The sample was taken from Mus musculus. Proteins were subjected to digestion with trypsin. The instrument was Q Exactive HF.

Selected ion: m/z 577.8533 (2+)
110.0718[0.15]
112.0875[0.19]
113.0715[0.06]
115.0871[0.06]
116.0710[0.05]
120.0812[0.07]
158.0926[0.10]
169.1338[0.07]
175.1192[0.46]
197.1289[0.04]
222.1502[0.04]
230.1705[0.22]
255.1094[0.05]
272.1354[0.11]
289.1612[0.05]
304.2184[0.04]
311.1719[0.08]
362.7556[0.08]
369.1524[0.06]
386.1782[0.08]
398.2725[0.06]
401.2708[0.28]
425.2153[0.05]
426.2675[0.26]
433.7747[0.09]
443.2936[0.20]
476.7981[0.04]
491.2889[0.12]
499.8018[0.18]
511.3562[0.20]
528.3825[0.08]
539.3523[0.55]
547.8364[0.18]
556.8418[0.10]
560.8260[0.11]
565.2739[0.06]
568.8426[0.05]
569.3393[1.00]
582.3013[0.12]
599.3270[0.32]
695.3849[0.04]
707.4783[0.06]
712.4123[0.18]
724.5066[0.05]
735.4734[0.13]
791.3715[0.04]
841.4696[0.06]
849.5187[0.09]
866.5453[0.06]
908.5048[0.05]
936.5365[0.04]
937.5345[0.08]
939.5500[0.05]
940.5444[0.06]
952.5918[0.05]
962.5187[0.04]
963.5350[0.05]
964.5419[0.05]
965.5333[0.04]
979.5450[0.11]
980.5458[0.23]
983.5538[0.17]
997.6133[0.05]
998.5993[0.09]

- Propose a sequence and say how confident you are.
  (tmt)-GRIPVNNR
Confidence: 99%

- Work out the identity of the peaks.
  175.1192 is y1; 289.1612 is y2; 599.3270 is y5; 712.4123 is y6; 443.2936 is b2; 866.5453 is b6; 433.7747 is b6(2+); 158.0926 is y1-17; 272.1354 is y2-17; 386.1782 is y3-17; 582.3013 is y5-17; 695.3849 is y6-17; 426.2675 is b2-17; 539.3523 is b3-17; 735.4734 is b5-17; 849.5187 is b6-17; 528.3825 is a3; 568.8426 is precursor-18(2+); 569.3393 is precursor-17(2+); 169.1338 is int. PV-28; 197.1289 is int. PV; 311.1719 is int. PVN; 425.2153 is int. PVNN; 112.0875 is R-17 immonium; 230.1705 is tag ion

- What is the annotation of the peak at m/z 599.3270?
  For m/z 599.3270, the assignment is y5: the last 5 residues (PVNNR), charge 1+.

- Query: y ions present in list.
  y1, y2, y5 and y6.

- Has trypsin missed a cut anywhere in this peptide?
  After R2; 1 in total.

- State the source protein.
  Dihydrolipoyl dehydrogenase, mitochondrial (Dld, O08749), residues 335 to 342.